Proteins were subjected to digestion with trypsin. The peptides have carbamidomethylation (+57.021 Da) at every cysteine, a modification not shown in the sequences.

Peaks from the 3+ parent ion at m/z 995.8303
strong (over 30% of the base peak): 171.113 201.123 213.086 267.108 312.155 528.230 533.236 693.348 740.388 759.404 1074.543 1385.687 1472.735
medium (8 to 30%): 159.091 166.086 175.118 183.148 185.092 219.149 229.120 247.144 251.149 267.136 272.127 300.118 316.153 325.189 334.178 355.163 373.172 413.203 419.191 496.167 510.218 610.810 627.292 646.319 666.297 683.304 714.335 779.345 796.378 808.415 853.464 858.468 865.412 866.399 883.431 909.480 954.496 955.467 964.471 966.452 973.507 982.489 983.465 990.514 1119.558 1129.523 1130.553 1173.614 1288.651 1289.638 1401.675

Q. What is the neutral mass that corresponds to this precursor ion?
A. Neutral mass: 2984.469 Da; formula: (m/z − 1.00728) × 3.

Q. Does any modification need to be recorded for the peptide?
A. No modifications to list.

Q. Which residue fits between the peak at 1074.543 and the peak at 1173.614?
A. The residue matching the gap of 99.071 is valine (V), residue mass 99.068.

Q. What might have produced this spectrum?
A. AVENGPDLSVFVGDLSPDVTDVLLHETF (99%)

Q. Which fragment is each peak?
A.
- 213.086: internal PD
- 1385.687: y12
- 533.236: y4
- 267.108: internal HE
- 759.404: y6
- 201.123: internal LS
- 528.230: internal PDVTD
- 171.113: b2
- 1074.543: y9
- 693.348: y12++
- 312.155: internal PDV
- 1472.735: y13
- 646.319: y5
- 185.092: internal SP
- 796.378: b8
- 1288.651: y11
- 964.471: b10-H2O
- 1401.675: b27-H2O++
- 300.118: internal SPD
- 419.191: internal FVGD
- 865.412: b9-H2O
- 219.149: internal VF-CO
- 166.086: y1
- 251.149: internal LH
- 866.399: b9-NH3
- 247.144: internal VF
- 858.468: y7
- 316.153: internal DLS
- 982.489: b10
- 1173.614: y10
- 373.172: internal GDLS
- 883.431: b9
- 334.178: internal SVF
- 413.203: internal PDLS
- 267.136: y2
- 779.345: b8-NH3
- 683.304: b7
- 973.507: y8
- 229.120: internal VE

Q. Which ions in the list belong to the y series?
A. y1, y2, y4, y5, y6, y7, y8, y9, y10, y11, y12 and y13.

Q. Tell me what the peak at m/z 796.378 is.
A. The peak at m/z 796.378 belongs to b8, i.e. the first 8 residues (AVENGPDL), charge 1+.